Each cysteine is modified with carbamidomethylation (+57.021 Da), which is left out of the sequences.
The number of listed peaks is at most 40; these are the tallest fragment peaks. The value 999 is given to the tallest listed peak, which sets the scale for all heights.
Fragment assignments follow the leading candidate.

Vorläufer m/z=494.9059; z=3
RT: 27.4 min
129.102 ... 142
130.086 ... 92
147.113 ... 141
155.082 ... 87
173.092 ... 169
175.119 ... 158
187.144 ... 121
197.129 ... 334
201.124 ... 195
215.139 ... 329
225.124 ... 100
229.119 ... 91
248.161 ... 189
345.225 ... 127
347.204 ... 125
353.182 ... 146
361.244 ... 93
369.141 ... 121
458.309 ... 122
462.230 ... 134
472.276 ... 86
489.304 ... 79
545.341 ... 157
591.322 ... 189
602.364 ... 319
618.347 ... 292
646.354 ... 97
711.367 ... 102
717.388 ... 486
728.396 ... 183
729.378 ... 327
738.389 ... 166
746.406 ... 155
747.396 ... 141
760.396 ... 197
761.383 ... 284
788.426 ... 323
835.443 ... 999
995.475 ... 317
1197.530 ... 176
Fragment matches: [(175.119, "y(1)"), (591.322, "y(5)"), (738.389, "y(6)"), (835.443, "y(7)"), (995.475, "y(8)"), (1197.530, "y(10)"), (215.139, "b(2)"), (197.129, "b(2)-H2O"), (187.144, "a(2)")]
Best candidate: ITASDCPFSSNKR
ID confidence: firm, 99%
Modified residues: only the fixed ones
Molecular formula: C61H99N19O22S
Calculated monoisotopic mass: 1481.6933 Da
Explained intensity: 34%
Bond coverage: 7 of 12
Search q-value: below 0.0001
Stretches of unproven order: I1-T2, S4-D5, S9-K12
Looks chimeric with: ELQEQLTK [z=2] - y(1) 147.113, y(2) 248.161, y(3) 361.244, y(4) 489.304, y(5) 618.347, y(6) 746.406

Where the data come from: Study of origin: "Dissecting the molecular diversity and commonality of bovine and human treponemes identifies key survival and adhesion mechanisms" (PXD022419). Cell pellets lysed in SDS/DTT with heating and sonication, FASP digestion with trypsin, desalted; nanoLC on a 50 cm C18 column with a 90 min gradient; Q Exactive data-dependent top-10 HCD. Sample conditions: organism: Treponema phagedenis; material: cell pellet. Proteins were subjected to digestion with trypsin. MS instrument: Q Exactive.